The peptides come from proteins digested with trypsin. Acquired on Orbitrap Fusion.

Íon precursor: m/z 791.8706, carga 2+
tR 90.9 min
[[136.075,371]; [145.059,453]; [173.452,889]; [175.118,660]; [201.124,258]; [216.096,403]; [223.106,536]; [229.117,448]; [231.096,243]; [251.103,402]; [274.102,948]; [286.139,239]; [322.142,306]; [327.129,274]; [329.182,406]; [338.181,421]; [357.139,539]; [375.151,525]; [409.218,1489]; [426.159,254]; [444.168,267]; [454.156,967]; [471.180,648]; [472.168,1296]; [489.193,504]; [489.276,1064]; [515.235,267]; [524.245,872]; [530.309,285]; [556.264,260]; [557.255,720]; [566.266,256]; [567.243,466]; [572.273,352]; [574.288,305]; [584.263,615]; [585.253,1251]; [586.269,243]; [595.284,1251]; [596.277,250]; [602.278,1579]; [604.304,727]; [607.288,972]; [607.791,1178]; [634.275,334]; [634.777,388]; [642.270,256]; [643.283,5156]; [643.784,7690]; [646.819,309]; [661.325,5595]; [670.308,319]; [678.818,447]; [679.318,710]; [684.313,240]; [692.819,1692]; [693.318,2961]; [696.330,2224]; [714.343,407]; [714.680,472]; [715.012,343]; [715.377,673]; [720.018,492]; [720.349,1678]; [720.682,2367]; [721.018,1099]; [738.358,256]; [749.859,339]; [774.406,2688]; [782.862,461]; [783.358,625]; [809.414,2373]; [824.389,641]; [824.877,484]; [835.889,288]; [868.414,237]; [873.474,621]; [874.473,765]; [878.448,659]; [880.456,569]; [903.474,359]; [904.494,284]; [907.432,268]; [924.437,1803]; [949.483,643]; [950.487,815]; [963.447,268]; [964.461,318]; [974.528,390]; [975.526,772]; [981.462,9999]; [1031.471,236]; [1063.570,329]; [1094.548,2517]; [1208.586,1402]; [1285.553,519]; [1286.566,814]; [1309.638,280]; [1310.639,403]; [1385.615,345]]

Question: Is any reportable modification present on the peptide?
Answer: No reportable modification.

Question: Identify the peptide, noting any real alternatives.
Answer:
* SGETNLGDLTADAYR	0.99

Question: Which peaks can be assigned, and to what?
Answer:
- imm(Y), 136.075
- b2, 145.059
- y1, 175.118
- b3, 274.102
- internal-LGD, 286.139
- internal-TNL, 329.182
- y2, 338.181
- b4-H2O, 357.139
- b4, 375.151
- y3, 409.218
- b5-H2O, 471.180
- b5-NH3, 472.168
- b5, 489.193
- y4, 524.245
- b6-H2O, 584.263
- b6-NH3, 585.253
- y5, 595.284
- y11-NH3++, 596.277
- b6, 602.278
- b7-NH3, 642.270
- y6, 696.330
- parent-H2O++, 782.862
- parent-NH3++, 783.358
- y7, 809.414
- y8, 924.437
- y9-H2O, 963.447
- y9, 981.462
- y10, 1094.548
- y11, 1208.586
- y12, 1309.638
- y12 M+1, 1310.639